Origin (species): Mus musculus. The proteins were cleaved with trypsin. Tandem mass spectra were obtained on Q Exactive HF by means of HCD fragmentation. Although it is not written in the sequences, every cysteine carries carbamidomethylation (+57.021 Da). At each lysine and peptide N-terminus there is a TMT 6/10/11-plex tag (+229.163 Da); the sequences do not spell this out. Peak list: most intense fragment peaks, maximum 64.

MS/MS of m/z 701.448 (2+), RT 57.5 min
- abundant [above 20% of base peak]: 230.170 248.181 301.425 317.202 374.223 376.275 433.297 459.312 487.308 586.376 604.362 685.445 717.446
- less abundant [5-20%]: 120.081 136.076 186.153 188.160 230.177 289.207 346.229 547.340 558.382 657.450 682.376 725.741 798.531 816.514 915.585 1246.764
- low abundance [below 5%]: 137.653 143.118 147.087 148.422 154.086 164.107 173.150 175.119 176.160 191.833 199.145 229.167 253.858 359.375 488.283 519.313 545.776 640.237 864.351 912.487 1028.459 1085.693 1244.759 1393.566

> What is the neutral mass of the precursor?
1400.881 Da, from (m/z − 1.00728) × 2.

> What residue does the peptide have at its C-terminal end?
That is lysine (K).

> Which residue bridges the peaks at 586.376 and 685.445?
The gap amounts to 99.069; the matching residue is valine (V) at residue mass 99.068.

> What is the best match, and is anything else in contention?
SGIVVLGNGK
Match probability: 0.99

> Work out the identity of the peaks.
- y1, 376.28
- y2, 433.30
- y3, 547.34
- y4, 604.36
- y5, 717.45
- y6, 816.51
- y7, 915.59
- y9, 1085.69
- b1, 317.20
- b2, 374.22
- b3, 487.31
- b4, 586.38
- b5, 685.45
- b6, 798.53
- a1, 289.21
- a2, 346.23
- a3, 459.31
- a4, 558.38
- a5, 657.45
- internal-VV, 199.15
- whole tag, 230.17

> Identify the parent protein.
F-box only protein 10 (Fbxo10, Q7TQF2), residues 529 to 538.

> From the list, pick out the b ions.
b1, b2, b3, b4, b5 and b6.

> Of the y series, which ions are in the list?
y1, y2, y3, y4, y5, y6, y7 and y9.